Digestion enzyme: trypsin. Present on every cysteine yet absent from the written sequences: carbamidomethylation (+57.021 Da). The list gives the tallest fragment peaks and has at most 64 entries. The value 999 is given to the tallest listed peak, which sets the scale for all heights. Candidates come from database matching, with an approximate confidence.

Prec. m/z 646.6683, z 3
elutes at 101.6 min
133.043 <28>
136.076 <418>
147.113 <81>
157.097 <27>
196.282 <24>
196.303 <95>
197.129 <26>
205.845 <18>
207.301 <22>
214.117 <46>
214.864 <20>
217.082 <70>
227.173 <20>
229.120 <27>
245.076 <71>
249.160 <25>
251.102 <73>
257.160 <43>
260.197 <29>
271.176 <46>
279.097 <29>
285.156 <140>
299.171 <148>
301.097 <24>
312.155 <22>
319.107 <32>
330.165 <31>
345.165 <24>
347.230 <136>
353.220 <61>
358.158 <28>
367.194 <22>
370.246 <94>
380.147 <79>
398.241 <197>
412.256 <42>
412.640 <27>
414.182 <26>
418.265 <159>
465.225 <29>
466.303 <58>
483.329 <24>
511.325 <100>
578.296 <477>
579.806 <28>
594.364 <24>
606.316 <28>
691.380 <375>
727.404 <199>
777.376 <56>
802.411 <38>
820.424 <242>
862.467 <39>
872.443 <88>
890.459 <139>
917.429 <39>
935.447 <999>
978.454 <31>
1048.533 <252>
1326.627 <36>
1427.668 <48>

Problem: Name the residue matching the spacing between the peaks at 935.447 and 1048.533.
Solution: The interval measures 113.086 and matches leucine or isoleucine (L/I), residue mass 113.084.

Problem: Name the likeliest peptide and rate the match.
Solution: VGGAILTDYLDELCASLK [very strong]

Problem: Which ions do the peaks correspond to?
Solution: y8 at 935.447 | y5 at 578.296 | Y immonium at 136.076 | y6 at 691.380 | y9 at 1048.533 | y7 at 820.424 | b8 at 727.404 | b5 at 398.241 | y4 at 418.265 | int GGAI at 299.171 | b4 at 285.156 | b9 at 890.459 | y3 at 347.230 | b6 at 511.325 | a5 at 370.246 | b9-H2O at 872.443 | y1 at 147.113 | int TDY at 380.147 | int DY-CO at 251.102 | int DE at 245.076 | int TD at 217.082 | y12 at 1427.668 | b3 at 214.117 | a4 at 257.160 | a9 at 862.467 | y8-H2O at 917.429 | y7-H2O at 802.411 | y11 at 1326.627 | int CAS at 319.107 | int LTD at 330.165 | int DY at 279.097 | y2 at 260.197 | C(cam) immonium at 133.043 | b2 at 157.097 | int LD at 229.120 | b7-H2O at 594.364 | a6 at 483.329 | int CAS-H2O at 301.097 | int LTD-H2O at 312.155 | int IL at 227.173

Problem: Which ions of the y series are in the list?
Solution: y1, y2, y3, y4, y5, y6, y7, y8, y9, y11 and y12.

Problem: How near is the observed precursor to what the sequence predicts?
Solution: The deviation from the calculated m/z of 646.6678 is +0.8 ppm.